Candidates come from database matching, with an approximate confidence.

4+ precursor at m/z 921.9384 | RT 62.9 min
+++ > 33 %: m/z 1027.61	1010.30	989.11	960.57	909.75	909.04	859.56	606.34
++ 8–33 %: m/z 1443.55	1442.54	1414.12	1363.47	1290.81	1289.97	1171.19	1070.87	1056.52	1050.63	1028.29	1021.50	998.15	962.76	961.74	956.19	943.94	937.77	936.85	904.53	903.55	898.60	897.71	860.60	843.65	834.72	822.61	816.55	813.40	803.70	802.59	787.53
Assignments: y5 (606.34) | y7 +PV (802.59) | y8 +G (859.56) | y9 +T (960.57) | b16(2+) (843.65) | b17(2+) +W (936.85) | b18(2+) +F (1010.30) | b23(2+) (1289.97) | b24(2+) +F (1363.47) | b25(2+) +T (1414.12) | b26(2+) +G (1442.54) | b28(3+) +PV (1027.61) | b29(3+) +S (1056.52) | y16-H2O(2+) (898.60) | y7 iso1 (803.70) | y8 iso1 (860.60)
Candidate: FALFTSHHTTPSGTTVWFTENTNFTGPVSTNER (good, 90%)
Elemental formula: C165H238N44O53
Theoretical neutral mass: 3683.7281 Da
Error: -1.0 ppm
Bond coverage: 9 of 32
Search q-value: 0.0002
Order not fixed by the main ion series: F1-V16, T19-N23, P27-V28, T30-R33

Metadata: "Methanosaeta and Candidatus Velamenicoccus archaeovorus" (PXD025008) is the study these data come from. Conditions of this sample: run type: fraction series; organism: Methanosaeta and Candidatus Velamenicoccus archaeovorus (enrichment culture); material: cells; medium: methanogenic medium with limonene as carbon source; extract: 10 000 S pellet (10kS cells); fraction: gel slice 04. The proteins underwent trypsin digestion. Instrument and fragmentation method: LTQ Orbitrap Velos, CID. Fragment masses are of low resolution, good to about 0.5 m/z.